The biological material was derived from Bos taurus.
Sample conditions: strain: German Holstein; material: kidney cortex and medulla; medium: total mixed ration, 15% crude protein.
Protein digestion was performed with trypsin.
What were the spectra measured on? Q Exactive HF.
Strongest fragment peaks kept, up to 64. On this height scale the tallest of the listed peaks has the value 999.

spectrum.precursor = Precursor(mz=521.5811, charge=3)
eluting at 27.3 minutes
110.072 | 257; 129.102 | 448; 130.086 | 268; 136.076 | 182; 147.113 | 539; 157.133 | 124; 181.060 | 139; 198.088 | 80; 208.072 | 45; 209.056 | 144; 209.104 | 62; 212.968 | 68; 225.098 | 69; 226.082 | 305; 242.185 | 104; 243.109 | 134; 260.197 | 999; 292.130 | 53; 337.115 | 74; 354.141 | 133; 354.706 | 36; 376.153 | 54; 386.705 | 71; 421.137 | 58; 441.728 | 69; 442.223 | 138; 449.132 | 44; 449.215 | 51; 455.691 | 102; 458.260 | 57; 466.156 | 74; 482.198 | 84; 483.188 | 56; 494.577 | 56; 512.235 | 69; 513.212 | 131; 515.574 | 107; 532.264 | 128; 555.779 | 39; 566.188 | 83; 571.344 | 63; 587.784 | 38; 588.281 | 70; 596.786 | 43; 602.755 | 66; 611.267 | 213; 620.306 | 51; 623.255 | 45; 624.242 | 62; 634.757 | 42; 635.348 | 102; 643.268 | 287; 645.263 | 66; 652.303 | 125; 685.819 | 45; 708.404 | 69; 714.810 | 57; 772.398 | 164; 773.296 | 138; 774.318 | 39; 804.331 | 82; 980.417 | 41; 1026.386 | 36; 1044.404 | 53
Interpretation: QNQEYQHLM[+15.9949]DIK
Estimated confidence: secure, 99%
Runners-up: none
Monoisotopic mass: 1561.7195 Da | Matched intensity: 72% | Backbone bonds with an ion: 7 of 11 | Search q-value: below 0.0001 | Species: Bos taurus | Observed mass: 1561.721 Da | Stretches of unproven order: Q1-N2, Y5-Q6, L8-D10
Identified fragments: immonium H at 110.072, y(1)-H2O+ at 129.102, y(1)-NH3+ at 130.086, immonium Y at 136.076, y(1)+ at 147.113, b(2)-H2O+ at 225.098, b(2)-NH3+ at 226.082, y(2)-H2O+ at 242.185, b(2)+ at 243.109, y(2)+ at 260.197, YQ internal at 292.130, b(3)-NH3+ at 354.141, y(6)-CH4SO++ at 354.706, LM[+15.9949]D internal at 376.153, y(6)++ at 386.705, y(7)-H2O++ at 441.728, y(7)-NH3++ at 442.223, b(7)-H2O++ at 455.691, y(4)-CH4SO+ at 458.260, b(4)-H2O+ at 482.198, b(4)-NH3+ at 483.188, b(8)-H2O++ at 512.235, HLM[+15.9949]D internal at 513.212, p-H2O+++ at 515.574, y(8)++ at 532.264, y(5)-CH4SO+ at 571.344, y(9)-H2O++ at 587.784, y(9)++ at 596.786, y(5)+ at 635.348, b(10)-H2O++ at 643.268, b(5)-H2O+ at 645.263, y(10)-NH3++ at 652.303, y(6)-CH4SO+ at 708.404, y(6)+ at 772.398